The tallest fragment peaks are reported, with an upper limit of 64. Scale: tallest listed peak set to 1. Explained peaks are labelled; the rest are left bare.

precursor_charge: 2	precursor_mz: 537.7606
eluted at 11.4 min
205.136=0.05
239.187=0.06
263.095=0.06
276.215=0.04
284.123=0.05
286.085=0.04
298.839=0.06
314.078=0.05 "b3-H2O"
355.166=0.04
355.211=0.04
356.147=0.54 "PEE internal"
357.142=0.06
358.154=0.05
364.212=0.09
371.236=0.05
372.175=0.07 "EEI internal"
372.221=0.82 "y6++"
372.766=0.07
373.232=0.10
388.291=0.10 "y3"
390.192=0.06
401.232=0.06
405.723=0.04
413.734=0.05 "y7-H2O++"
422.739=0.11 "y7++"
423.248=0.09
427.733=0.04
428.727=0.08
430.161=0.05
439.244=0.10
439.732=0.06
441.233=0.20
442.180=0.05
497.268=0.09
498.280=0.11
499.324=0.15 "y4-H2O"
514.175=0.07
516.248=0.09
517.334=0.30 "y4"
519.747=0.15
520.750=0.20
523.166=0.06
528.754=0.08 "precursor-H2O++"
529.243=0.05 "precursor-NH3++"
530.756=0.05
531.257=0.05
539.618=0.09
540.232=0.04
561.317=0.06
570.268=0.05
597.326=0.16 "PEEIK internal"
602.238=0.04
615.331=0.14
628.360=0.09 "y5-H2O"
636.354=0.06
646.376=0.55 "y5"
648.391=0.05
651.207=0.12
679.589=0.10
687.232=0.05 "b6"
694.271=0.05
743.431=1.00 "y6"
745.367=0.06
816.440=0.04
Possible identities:
1. C(pyrocam)STPEEIKK (prob. 0.75)
2. anything else (prob. 0.25)
Precursor neutral mass: 1073.507 Da

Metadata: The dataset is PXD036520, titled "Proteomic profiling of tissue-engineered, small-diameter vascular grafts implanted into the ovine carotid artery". Biological source: Ovis aries. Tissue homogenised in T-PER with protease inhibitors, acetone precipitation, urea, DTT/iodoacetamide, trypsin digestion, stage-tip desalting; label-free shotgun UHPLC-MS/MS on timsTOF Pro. Digestion was done with trypsin. Data acquired on timsTOF Pro.